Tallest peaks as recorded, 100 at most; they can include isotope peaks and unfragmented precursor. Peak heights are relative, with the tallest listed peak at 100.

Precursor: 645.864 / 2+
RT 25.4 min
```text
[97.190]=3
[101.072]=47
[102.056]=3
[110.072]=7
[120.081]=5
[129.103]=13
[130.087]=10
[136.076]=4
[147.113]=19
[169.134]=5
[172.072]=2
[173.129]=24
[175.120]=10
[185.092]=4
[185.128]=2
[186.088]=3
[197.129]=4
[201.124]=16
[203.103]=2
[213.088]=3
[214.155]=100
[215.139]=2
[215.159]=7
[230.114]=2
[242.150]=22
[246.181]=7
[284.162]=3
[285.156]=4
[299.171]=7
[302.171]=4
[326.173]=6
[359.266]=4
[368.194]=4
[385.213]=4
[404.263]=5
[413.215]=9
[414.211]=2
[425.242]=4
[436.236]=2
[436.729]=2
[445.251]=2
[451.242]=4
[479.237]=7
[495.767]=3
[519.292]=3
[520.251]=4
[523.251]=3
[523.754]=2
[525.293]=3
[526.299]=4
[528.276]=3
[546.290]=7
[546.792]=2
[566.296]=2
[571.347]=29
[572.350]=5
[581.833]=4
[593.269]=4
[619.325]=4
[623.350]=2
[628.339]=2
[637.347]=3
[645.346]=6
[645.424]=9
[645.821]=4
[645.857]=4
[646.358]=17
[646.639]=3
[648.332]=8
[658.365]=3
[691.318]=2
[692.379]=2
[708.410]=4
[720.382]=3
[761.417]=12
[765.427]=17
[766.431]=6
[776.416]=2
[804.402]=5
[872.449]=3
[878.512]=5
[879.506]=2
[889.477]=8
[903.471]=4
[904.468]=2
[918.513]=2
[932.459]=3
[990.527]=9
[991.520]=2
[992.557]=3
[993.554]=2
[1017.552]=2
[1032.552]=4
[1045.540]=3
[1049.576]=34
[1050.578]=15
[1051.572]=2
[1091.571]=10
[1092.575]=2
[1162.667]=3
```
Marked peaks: y1 +K at 147.113 | y2 +V at 246.181 | y3 +I at 359.266 | y5 +PD at 571.347 | y6 +H at 708.410 | y7 +G at 765.427 | y8 +I at 878.512 | y9 +N at 992.557 | y10 +G at 1049.576 | y10 2+ at 525.293 | y11 +L at 1162.667 | y11 2+ at 581.833 | b2 +[Carbamidomethyl]-AL at 242.150 | b3 +G at 299.171 | b4 +N at 413.215 | b5 +I at 526.299 | b7 +GH at 720.382 | b9 +PD at 932.459 | b10 +I at 1045.540 | y1-H2O at 129.103 | y1-NH3 at 130.087 | y10-NH3 at 1032.552 | b6-NH3 at 566.296 | a1 at 101.072 | a2 at 214.155 | a9 at 904.468 | a10 at 1017.552 | precursor-NH3 2+ at 637.347 | int GN at 172.072 | int PD-CO at 185.092 | int PD at 213.088 | int LGN at 285.156 | int PDI at 326.173 | int PDIV at 425.242 | imm. H at 110.072 | a2 isotope at 215.159 | y5 isotope at 572.350 | y7 isotope at 766.431 | y9 isotope at 993.554 | y10 isotope at 1050.578 | y10 2nd isotope at 1051.572
Match: [Carbamidomethyl]-ALGNIGHPDIVK, probability 80%
Observed mass: 1289.713 Da

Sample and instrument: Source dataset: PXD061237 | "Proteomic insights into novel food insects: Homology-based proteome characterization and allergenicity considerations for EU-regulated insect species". The sample: material: dried whole insect powder. The peptides result from digestion with trypsin. What were the spectra measured on? Q Exactive HF.